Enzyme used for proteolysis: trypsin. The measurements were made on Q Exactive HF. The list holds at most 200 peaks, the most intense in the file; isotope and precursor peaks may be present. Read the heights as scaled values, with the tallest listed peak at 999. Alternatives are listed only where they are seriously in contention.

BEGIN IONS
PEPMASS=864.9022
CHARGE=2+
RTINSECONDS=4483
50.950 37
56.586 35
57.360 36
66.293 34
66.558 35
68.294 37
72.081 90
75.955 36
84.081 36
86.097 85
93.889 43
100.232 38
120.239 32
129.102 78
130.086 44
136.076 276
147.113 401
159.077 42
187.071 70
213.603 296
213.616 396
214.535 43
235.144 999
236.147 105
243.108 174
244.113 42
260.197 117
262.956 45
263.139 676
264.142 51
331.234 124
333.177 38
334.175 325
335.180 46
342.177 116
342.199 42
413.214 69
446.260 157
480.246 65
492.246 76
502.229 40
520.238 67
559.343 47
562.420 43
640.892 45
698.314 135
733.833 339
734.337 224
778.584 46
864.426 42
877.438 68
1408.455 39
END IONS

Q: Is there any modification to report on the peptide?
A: Yes, it carries carbamidomethylation on C10.

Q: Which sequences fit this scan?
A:
  YVAEGSNMGC(cam)TLDAIK (99%)

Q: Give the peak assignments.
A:
147.113  y1+ +K
260.197  y2+ +I
331.234  y3+ +A
446.260  y4+ +D
559.343  y5+ +L
877.438  y8+ +GC(cam)T
698.314  y13++
733.833  y14++ +A
263.139  b2+ +YV
334.175  b3+ +A
520.238  b5+ +EG
129.102  y1-H2O+
130.086  y1-NH3+
502.229  b5-H2O+
235.144  a2+
492.246  a5+
159.077  internal EG-CO
187.071  internal EG
72.081  imm. V
84.081  imm. K-NH3
86.097  imm. L/I
136.076  imm. Y
236.147  a2+ M+1
264.142  b2+ M+1
335.180  b3+ M+1
734.337  y14++ M+1

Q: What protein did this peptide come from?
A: Glutamate dehydrogenase (CNAG_01577, J9VTK1), residues 330 to 345.

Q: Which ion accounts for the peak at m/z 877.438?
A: The ion observed at m/z 877.438 is y8+. It represents the last 8 residues (GCTLDAIK), charge 1+.

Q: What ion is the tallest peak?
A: m/z 235.144 is identified as a2+, representing the first 2 residues (YV), charge 1+, minus CO.